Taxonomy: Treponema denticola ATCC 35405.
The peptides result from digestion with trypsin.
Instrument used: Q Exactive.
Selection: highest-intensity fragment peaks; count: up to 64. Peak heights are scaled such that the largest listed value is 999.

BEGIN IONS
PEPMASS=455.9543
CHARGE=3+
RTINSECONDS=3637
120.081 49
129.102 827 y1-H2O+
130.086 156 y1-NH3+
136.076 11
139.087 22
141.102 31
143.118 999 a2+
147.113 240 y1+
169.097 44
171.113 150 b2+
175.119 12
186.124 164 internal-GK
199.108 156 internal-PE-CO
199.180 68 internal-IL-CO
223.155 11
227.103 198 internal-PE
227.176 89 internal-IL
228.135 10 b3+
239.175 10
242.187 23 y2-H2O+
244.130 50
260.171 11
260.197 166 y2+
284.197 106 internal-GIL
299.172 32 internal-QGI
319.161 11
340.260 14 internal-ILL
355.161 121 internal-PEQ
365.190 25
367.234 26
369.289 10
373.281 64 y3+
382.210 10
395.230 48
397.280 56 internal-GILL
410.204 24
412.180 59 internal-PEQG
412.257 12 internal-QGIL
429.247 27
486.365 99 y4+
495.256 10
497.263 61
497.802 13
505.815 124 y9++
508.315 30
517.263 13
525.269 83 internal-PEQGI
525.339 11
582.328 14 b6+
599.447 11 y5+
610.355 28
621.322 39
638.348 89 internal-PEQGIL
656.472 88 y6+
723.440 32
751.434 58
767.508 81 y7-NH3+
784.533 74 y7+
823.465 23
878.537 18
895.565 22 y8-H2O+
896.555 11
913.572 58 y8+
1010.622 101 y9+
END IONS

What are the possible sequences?
GLGKPEQGILLLK - 99%

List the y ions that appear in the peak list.
y1, y2, y3, y4, y5, y6, y7, y8 and y9.